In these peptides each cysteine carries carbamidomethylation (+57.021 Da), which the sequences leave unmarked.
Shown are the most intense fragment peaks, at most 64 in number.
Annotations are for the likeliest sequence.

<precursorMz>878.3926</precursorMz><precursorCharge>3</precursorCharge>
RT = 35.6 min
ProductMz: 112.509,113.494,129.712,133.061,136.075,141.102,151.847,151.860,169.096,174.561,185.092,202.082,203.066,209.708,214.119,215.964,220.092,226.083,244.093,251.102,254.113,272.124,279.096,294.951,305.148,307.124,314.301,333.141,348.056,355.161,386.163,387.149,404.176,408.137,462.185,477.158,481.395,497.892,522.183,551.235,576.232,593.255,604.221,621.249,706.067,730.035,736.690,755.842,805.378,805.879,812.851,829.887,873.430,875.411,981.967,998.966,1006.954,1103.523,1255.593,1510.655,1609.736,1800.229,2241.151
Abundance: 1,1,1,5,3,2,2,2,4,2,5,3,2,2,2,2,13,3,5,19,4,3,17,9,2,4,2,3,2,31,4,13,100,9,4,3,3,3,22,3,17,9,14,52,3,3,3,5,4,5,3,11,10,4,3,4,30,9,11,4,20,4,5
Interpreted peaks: 133.061 (y1 +N), 220.092 (y2 +S), 307.124 (y3 +S), 404.176 (y4 +P), 875.411 (y8), 829.887 (y16 2+), 1006.954 (y20 2+), 279.096 (b2 +DY), 408.137 (b3 +E), 522.183 (b4 +N), 621.249 (b5 +V), 202.082 (y2-H2O), 203.066 (y2-NH3), 386.163 (y4-H2O), 387.149 (y4-NH3), 604.221 (b5-NH3), 251.102 (a2), 593.255 (a5), 141.102 (int. PA-CO), 169.096 (int. PA), 185.092 (int. PS), 214.119 (int. NV), 226.083 (int. EN-H2O), 244.093 (int. EN), 254.113 (int. PSS-H2O), 272.124 (int. PSS), 355.161 (int. PAAD), 136.075 (Imm-Y)
Candidate: DYENVPAADPSGSQQQAEKDVPSSN
Certainty: highly likely, 90%
PTMs: none | Monoisotopic mass: 2632.1525 Da | Share of listed intensity explained: 71% | Protein match: Lymphocyte transmembrane adapter 1 (LAX1, Q8IWV1) | Organism: Homo sapiens | Order taken from the database: D1-Y2, P6-D9, P10-A17, E18-V21

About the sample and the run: In terms of species, the sample is from Homo sapiens. Peptide fragmentation: HCD.